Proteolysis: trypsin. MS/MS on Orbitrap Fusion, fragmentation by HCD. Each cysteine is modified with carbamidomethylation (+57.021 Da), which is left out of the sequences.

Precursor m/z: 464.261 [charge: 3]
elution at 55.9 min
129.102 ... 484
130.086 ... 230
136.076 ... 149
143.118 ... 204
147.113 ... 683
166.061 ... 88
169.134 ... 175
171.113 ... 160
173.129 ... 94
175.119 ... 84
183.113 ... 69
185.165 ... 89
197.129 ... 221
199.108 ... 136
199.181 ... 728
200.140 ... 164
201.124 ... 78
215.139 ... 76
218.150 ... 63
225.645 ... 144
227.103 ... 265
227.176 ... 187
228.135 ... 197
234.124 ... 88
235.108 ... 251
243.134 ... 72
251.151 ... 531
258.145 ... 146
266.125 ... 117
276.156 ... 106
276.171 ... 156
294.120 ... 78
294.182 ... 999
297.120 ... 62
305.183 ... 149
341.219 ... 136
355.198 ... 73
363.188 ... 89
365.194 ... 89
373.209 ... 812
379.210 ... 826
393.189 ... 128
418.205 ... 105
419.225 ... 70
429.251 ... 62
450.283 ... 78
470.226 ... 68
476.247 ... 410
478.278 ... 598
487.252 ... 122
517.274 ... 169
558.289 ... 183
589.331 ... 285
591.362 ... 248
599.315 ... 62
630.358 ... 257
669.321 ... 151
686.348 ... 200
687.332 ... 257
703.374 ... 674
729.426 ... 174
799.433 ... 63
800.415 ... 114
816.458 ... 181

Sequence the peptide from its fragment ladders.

The precursor m/z of 464.261 at charge 3+ translates to a neutral mass of 1389.761 Da.

Here is the y series, read from the C-terminus and starting from water plus a proton (19.018):
y1 147.113: +128.095 = K
y2 276.156: +129.043 = E
y3 373.209: +97.053 = P
y4 487.252: +114.043 = N
y5 558.289: +71.037 = A
y6 687.332: +129.043 = E
y7 800.415: +113.083 = L/I
Beyond the last y ion, up to the whole peptide (MH+): 590.35 = an unread stretch

b series, N-terminal end first, starting from the mass of a proton (1.007):
b2 251.151: +250.144 = a gap that could be H + L/I
b3 379.210: +128.059 = Q
b4 478.278: +99.068 = V
b5 591.362: +113.084 = L/I

Putting the steps together: [250.144]QVLLEANPEK. This is not a full sequence. Any L could be I.

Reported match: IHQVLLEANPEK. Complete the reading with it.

- IH: calculated 250.143, observed 250.144
The peptide's calculated mass is 1389.762 Da.

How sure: very strong, 99%
Peak assignments:
129.10	y1-H2O+
130.09	y1-NH3+
147.11	y1+
251.15	b2+
258.15	y2-H2O+
276.16	y2+
341.22	internal QVL
355.20	y3-H2O+
365.19	internal HQV
373.21	y3+
379.21	b3+
450.28	a4+
470.23	y4-NH3+
478.28	b4+
487.25	y4+
558.29	y5+
591.36	b5+
669.32	y6-H2O+
687.33	y6+
800.42	y7+
816.46	b7-NH3+